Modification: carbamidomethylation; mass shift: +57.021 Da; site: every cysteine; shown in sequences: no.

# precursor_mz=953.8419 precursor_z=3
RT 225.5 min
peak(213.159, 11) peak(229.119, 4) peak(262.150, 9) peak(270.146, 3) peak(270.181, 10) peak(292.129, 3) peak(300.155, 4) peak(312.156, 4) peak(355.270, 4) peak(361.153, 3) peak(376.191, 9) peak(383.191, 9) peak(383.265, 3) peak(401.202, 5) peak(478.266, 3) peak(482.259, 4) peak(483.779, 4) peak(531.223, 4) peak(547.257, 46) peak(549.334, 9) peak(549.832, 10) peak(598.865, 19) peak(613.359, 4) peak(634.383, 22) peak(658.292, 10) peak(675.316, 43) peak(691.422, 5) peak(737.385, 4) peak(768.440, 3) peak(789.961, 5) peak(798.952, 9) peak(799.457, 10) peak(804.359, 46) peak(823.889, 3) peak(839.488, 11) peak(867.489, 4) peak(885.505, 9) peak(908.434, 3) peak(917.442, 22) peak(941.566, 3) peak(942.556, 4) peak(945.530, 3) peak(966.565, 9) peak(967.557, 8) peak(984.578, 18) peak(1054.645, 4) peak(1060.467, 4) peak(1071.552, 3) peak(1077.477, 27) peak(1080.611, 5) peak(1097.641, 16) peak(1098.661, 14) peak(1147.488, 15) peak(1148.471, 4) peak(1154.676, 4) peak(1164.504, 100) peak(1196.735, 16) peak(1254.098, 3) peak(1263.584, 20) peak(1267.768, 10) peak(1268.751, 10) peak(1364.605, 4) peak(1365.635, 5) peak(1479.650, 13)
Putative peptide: IVGLTEK[+43.0058]TVLVALDTVSCLEQGNNSR
Posterior probability: 85%
Also possible: another sequence or form (confidence 15%)
Theoretical neutral mass: 2858.4808 Da
Share of listed intensity explained: 85%
Cleavages seen: 20 of 25
Observed mass: 2858.504 Da
What each peak is:
m/z 213.159: b2
m/z 229.119: internal LD
m/z 262.150: y2
m/z 270.181: b3
m/z 300.155: internal ALD
m/z 355.270: a4
m/z 361.153: internal SCL
m/z 376.191: y3
m/z 383.265: b4
m/z 401.202: internal GLTE
m/z 483.779: b9-H2O^2
m/z 531.223: internal CLEQ
m/z 547.257: y5
m/z 549.334: b10^2
m/z 549.832: b10^2 M+1
m/z 598.865: b11^2
m/z 613.359: b6
m/z 634.383: b12^2
m/z 658.292: y6-NH3
m/z 675.316: y6
m/z 789.961: b15-H2O^2
m/z 798.952: b15^2
m/z 799.457: b15^2 M+1
m/z 804.359: y7
m/z 839.488: b16-H2O^2
m/z 867.489: b8-H2O
m/z 885.505: b8
m/z 917.442: y8
m/z 966.565: b9-H2O
m/z 967.557: b9-NH3
m/z 984.578: b9
m/z 1077.477: y9
m/z 1080.611: b10-NH3
m/z 1097.641: b10
m/z 1147.488: y10-NH3
m/z 1164.504: y10
m/z 1196.735: b11
m/z 1263.584: y11
m/z 1267.768: b12
m/z 1364.605: y12
m/z 1479.650: y13

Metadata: Source species: Homo sapiens. Experimental condition: strain: LoVo. The proteins had been digested by trypsin. Frag. method: HCD.